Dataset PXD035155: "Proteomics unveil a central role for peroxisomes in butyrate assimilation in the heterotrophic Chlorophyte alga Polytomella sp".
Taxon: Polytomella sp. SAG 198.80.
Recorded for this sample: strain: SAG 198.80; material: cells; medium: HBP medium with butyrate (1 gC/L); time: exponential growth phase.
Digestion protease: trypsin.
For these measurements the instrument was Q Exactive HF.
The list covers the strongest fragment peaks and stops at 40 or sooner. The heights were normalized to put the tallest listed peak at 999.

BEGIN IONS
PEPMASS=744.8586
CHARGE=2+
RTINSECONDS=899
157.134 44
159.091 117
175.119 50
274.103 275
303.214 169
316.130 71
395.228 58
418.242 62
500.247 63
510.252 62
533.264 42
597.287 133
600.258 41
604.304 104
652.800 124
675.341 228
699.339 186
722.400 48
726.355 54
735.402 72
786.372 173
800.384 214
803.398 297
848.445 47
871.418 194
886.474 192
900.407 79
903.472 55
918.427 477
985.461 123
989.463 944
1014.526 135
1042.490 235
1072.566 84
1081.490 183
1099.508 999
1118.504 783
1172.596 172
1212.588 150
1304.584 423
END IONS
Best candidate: ALWEADQAADDKR
Estimated confidence: 99%
Competing matches: nothing close
Calculated mass: 1487.7005 Da | Backbone bonds with an ion: 11 of 12 | Residues the ladder does not order: A1-L2
Peak annotations:
| m/z | ion |
|---|---|
| 157.134 | a2 |
| 159.091 | immonium W |
| 175.119 | y1 |
| 303.214 | y2 |
| 316.130 | int. WE |
| 418.242 | y3 |
| 500.247 | b4 |
| 533.264 | y4 |
| 604.304 | y5 |
| 652.800 | y11^2+ |
| 675.341 | y6 |
| 786.372 | y7-NH3 |
| 803.398 | y7 |
| 900.407 | y8-H2O |
| 918.427 | y8 |
| 989.463 | y9 |
| 1118.504 | y10 |
| 1304.584 | y11 |